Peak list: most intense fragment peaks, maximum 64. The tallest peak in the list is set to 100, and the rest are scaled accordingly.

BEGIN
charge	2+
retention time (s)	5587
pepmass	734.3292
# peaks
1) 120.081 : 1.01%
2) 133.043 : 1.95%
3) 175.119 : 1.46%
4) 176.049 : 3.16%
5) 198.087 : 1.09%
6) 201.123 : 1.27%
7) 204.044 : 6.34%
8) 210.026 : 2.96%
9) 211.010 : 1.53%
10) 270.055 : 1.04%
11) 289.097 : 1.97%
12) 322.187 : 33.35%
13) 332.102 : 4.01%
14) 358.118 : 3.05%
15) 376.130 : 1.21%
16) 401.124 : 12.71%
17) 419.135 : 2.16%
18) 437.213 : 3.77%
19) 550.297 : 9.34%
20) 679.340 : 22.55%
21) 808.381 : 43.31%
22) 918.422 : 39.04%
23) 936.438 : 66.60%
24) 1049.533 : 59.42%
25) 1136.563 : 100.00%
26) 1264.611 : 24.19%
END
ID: (+43.01)-C(+57.02)QSLQEELDFR
Assignment confidence: fairly high
Elemental formula: C60H94N18O23S
Error: -1.5 ppm
Intensity explained: 97%
Cleavages seen: 10 of 10
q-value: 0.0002
Protein match: Lamin-B2 (LMNB2, Q03252)
Residues: 212-222
Organism: Homo sapiens
Neutral mass: 1466.644 Da
Peak identities:
* 175.119 = y1
* 322.187 = y2
* 437.213 = y3
* 550.297 = y4
* 679.340 = y5
* 808.381 = y6
* 936.438 = y7
* 1049.533 = y8
* 1136.563 = y9
* 1264.611 = y10
* 204.044 = b1
* 332.102 = b2
* 419.135 = b3
* 918.422 = y7-H2O
* 401.124 = b3-H2O
* 176.049 = a1
* 201.123 = int SL
* 120.081 = imm F
* 133.043 = imm C(cam)

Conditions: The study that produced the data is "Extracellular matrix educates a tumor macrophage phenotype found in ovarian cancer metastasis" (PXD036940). In terms of species, the sample is from Homo sapiens. Recorded for this sample: clinical group: ovarian cancer metastasis; extract: ECM enrichment, urea solubilization, trypsin digest. The digest was prepared with trypsin. For these measurements the instrument was Q Exactive.